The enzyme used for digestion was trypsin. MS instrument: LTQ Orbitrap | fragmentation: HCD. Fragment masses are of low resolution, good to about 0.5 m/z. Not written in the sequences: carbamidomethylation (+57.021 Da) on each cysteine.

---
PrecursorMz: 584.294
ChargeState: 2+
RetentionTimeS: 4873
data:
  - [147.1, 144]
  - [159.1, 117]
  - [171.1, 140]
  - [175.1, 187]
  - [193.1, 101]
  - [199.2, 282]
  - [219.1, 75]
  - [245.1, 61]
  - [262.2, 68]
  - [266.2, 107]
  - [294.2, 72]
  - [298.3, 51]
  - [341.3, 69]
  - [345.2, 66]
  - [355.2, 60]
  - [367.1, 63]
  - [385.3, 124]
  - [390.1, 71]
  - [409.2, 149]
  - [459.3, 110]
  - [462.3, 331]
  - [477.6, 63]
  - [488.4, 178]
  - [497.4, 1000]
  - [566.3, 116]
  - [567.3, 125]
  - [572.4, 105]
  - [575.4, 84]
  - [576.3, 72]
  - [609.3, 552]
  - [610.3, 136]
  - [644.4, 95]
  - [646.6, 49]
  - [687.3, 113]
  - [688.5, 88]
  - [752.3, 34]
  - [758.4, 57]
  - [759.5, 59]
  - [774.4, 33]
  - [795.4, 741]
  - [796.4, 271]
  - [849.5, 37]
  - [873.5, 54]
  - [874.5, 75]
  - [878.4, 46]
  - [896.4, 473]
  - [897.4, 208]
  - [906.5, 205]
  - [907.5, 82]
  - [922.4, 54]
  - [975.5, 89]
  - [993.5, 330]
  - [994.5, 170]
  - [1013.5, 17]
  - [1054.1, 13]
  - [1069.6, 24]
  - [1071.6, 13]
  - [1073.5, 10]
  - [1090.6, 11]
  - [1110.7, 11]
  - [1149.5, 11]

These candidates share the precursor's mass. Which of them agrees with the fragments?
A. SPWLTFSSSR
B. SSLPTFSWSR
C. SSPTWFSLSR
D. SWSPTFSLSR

Best fit: C
Compare the matched b and y ions: 4 for A, 7 for B, 9 for C and 7 for D.

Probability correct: 99%
Annotated peaks: 262.2: y2 | 462.3: y4 | 609.3: y5 | 795.4: y6 | 896.4: y7 | 993.5: y8 | 497.4: y8++ | 906.5: b8 | 245.1: y2-NH3 | 488.4: y8-H2O++ | 355.2: b4-H2O | 147.1: a2 | 345.2: a4 | 175.1: b2 or y1 | 975.5: b9-H2O or y8-H2O | 575.4: p-H2O++ | 159.1: imm. W | 610.3: y5 13C | 796.4: y6 13C | 897.4: y7 13C | 907.5: b8 13C | 994.5: y8 13C